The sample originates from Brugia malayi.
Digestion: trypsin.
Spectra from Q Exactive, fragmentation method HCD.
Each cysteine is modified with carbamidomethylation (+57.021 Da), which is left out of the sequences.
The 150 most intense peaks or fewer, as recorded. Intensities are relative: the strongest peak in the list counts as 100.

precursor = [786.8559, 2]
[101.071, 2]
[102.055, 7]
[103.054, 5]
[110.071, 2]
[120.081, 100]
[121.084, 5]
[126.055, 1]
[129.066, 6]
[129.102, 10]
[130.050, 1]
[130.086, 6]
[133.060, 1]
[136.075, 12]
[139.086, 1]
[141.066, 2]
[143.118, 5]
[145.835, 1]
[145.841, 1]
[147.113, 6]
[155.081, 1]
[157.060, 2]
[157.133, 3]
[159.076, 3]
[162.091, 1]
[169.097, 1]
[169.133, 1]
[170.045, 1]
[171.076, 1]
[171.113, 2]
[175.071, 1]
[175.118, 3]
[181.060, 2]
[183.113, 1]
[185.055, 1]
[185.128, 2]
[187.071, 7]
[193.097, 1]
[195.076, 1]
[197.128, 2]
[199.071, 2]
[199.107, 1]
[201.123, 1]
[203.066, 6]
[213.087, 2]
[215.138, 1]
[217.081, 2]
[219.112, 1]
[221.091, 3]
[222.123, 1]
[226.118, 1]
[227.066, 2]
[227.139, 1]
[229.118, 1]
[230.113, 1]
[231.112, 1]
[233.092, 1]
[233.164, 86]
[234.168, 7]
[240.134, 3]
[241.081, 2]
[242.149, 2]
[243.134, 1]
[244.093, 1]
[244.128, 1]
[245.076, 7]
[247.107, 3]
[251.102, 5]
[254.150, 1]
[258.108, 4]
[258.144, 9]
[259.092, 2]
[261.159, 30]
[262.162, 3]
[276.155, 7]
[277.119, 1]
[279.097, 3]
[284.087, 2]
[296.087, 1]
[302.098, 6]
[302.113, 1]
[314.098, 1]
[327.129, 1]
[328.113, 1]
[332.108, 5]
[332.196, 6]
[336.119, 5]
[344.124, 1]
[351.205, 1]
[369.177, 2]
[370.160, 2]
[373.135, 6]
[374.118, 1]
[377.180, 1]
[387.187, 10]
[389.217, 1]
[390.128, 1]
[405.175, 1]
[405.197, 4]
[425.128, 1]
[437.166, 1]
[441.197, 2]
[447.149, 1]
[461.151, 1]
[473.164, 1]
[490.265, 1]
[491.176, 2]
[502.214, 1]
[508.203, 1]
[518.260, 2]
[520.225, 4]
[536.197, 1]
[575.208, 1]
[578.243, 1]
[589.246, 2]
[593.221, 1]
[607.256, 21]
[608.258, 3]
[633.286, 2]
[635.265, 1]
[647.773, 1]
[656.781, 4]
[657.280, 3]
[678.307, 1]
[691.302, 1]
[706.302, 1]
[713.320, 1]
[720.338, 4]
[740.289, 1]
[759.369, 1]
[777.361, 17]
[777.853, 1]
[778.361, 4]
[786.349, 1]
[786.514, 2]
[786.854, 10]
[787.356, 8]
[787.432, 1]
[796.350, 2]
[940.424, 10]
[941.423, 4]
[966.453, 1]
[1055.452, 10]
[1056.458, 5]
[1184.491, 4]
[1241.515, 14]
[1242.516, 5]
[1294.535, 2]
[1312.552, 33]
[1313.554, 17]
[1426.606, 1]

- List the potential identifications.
  FIAGEDYGISDEEK
Posterior probability: 0.99
Could also be: -

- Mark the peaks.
  147.113 [y(1)], 276.155 [y(2)], 405.197 [y(3)], 520.225 [y(4)], 607.256 [y(5)], 720.338 [y(6)], 777.361 [y(7)], 940.424 [y(8)], 1055.452 [y(9)], 1184.491 [y(10)], 1241.515 [y(11)], 1312.552 [y(12)], 656.781 [y(12)++], 713.320 [y(13)++], 261.159 [b(2)], 332.196 [b(3)], 389.217 [b(4)], 518.260 [b(5)], 633.286 [b(6)], 796.350 [b(7)], 966.453 [b(9)], 1426.606 [b(13)], 129.102 [y(1)-H2O], 130.086 [y(1)-NH3], 258.144 [y(2)-H2O], 387.187 [y(3)-H2O], 502.214 [y(4)-H2O], 589.246 [y(5)-H2O], 1294.535 [y(12)-H2O], 647.773 [y(12)-H2O++], 233.164 [a(2)], 490.265 [a(5)], 777.853 [parent-H2O++], 786.854 [parent++], 101.071 [internal-AG-CO], 129.066 [internal-AG], 143.118 [internal-GI-CO], 157.133 [internal-IA-CO], 159.076 [internal-GE-CO], 171.113 [internal-GI], 175.071 [internal-SD-CO], 183.113 [internal-IS-H2O], 185.055 [internal-SD-H2O], 185.128 [internal-IA], 187.071 [internal-GE], 193.097 [internal-YG-CO], 201.123 [internal-IS], 203.066 [internal-SD], 217.081 [internal-ED-CO], 221.091 [internal-YG], 227.066 [internal-ED-H2O], 241.081 [internal-EE-H2O], 242.149 [internal-IAG], 245.076 [internal-ED], 251.102 [internal-DY-CO], 258.108 [internal-AGE], 259.092 [internal-EE], 279.097 [internal-DY], 284.087 [internal-GED-H2O], 302.098 [internal-GED], 314.098 [internal-SDE-H2O], 332.108 [internal-SDE], 336.119 [internal-DYG], 373.135 [internal-AGED], 374.118 [internal-DEE], 461.151 [internal-SDEE], 102.055 [E immonium], 120.081 [F immonium], 136.075 [Y immonium], 121.084 [F immonium isotope], 234.168 [a(2) isotope], 262.162 [b(2) isotope], 608.258 [y(5) isotope], 657.280 [y(12)++ isotope], 778.361 [y(7) isotope], 787.356 [parent++ isotope], 941.423 [y(8) isotope], 1056.458 [y(9) isotope], 1242.516 [y(11) isotope], 1313.554 [y(12) isotope]

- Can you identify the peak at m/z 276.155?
  m/z 276.155 is identified as y(2), representing the last 2 residues (EK), charge 1+.

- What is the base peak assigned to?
  m/z: 120.081 | Ion: F immonium | Description: the immonium ion of phenylalanine

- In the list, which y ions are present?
  y1, y2, y3, y4, y5, y6, y7, y8, y9, y10, y11, y12 and y13.